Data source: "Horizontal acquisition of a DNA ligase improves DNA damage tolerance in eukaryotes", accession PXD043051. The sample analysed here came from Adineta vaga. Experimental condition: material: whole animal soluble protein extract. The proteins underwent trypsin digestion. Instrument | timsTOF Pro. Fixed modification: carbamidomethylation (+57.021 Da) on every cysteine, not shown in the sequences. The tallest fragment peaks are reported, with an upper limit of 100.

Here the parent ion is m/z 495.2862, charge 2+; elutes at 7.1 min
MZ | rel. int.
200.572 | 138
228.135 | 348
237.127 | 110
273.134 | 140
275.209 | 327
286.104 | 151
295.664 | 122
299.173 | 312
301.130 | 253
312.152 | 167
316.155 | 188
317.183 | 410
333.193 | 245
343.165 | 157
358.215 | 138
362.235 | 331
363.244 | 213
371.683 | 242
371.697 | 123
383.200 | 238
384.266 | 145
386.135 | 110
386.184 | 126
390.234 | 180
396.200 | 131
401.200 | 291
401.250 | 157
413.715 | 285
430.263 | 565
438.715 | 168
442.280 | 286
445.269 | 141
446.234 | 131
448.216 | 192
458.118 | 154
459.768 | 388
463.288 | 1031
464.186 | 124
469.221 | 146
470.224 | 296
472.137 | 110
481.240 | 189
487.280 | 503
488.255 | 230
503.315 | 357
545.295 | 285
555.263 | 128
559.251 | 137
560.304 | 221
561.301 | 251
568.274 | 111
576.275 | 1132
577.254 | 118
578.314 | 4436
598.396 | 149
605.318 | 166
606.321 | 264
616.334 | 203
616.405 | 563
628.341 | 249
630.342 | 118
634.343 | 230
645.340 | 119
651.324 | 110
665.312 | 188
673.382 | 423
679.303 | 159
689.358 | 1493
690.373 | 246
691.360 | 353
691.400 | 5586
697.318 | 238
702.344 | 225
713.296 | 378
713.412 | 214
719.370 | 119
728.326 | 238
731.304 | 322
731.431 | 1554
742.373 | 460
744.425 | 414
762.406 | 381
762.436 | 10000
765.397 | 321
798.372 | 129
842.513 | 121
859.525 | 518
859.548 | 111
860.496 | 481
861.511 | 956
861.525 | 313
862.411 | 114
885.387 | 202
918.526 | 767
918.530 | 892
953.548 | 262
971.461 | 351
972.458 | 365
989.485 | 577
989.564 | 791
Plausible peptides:
- AGVAIDTSKK [0.99]
Mods: none
Elemental formula: C42H76N12O15
Calculated mass: 988.5553 Da
Precursor mass error: +2.6 ppm
Intensity explained: 54%
Bonds covered: 8 of 9
Neutral mass: 988.558 Da
Matched peaks:
m/z 275.21: y2
m/z 362.24: y3
m/z 463.29: y4
m/z 578.31: y5
m/z 691.40: y6
m/z 762.44: y7
m/z 861.51: y8
m/z 918.53: y9
m/z 459.77: y9^2
m/z 228.14: b3
m/z 299.17: b4
m/z 560.30: y5-H2O
m/z 673.38: y6-H2O
m/z 744.43: y7-H2O
m/z 413.72: b9-NH3^2
m/z 989.56: precursor
m/z 317.18: TSK internal